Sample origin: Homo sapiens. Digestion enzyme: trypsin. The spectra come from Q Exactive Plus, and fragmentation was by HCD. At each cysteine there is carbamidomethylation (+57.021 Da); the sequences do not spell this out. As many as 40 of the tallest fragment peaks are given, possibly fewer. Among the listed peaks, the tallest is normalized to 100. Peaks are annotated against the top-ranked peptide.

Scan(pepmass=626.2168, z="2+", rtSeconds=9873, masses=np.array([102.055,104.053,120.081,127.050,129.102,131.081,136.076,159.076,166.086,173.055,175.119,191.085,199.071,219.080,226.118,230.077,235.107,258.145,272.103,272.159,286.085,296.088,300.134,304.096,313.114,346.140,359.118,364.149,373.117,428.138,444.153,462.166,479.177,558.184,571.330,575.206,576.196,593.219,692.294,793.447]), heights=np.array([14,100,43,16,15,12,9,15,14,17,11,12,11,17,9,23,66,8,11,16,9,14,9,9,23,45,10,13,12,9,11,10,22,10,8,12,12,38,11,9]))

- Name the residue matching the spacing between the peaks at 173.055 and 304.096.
  They sit 131.041 apart, and that matches methionine (M) (residue mass 131.040).

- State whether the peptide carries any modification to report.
  Yes, it bears phosphorylation on S10.

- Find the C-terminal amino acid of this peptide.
  Phenylalanine, written F.

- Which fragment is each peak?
  166.086	y1+
173.055	b2+
304.096	b3+
462.166	b5+
235.107	y2-H3PO4+
364.149	y3-H3PO4+
479.177	y4-H3PO4+
593.219	y5-H3PO4+
692.294	y6-H3PO4+
286.085	b3-H2O+
373.117	b4-H2O+
444.153	b5-H2O+
131.081	SA-CO internal
159.076	SA internal
191.085	MS-CO internal
219.080	MS internal
230.077	ND internal
258.145	SAV internal
359.118	NDE internal
102.055	Imm-E
104.053	Imm-M
120.081	Imm-F

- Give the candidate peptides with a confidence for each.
  GDMSAVNDES(+79.97)F, 99%